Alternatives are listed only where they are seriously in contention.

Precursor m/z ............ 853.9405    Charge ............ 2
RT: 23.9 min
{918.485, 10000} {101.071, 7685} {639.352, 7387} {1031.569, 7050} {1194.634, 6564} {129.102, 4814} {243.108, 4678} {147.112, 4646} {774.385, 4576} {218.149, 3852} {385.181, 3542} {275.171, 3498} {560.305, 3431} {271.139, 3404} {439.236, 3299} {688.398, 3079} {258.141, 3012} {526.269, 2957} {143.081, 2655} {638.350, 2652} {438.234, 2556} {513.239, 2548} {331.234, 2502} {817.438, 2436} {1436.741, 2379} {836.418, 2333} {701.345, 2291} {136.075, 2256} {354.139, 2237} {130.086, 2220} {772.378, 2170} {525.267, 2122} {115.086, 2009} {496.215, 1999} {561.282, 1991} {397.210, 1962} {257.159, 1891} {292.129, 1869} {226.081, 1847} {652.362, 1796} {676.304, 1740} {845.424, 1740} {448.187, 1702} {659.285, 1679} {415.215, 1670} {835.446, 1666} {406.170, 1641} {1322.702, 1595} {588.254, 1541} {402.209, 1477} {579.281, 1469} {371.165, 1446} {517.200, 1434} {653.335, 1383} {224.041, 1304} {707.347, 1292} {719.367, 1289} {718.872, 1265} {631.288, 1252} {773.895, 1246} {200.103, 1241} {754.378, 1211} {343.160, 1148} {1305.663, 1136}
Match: AAQNQYITEKNDLAK - confident, 99%
Monoisotopic mass: 1705.8635 Da
Measured neutral mass: 1705.866 Da
Order not shown by the fragments: N11-D12
Marked peaks:
101.071	Imm-Q
115.086	a(2)
129.102	y(1)-H2O
130.086	y(1)-NH3
136.075	Imm-Y
143.081	b(2)
147.112	y(1)
200.103	int AQ
218.149	y(2)
243.108	int QN
271.139	b(3)
292.129	int QY
331.234	y(3)
343.160	int NDL
371.165	int QNQ
385.181	b(4)
406.170	int NQY
496.215	b(5)-NH3
513.239	b(5)
560.305	y(5)
653.335	y(11)-NH3^2
676.304	b(6)
688.398	y(6)
718.872	y(12)^2
773.895	y(13)-H2O^2
774.385	y(13)-NH3^2
817.438	y(7)
845.424	precursor-NH3^2
918.485	y(8)
1031.569	y(9)
1194.634	y(10)
1305.663	y(11)-NH3
1322.702	y(11)
1436.741	y(12)

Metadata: Digestion: trypsin. Tandem mass spectra were obtained on Q Exactive HF.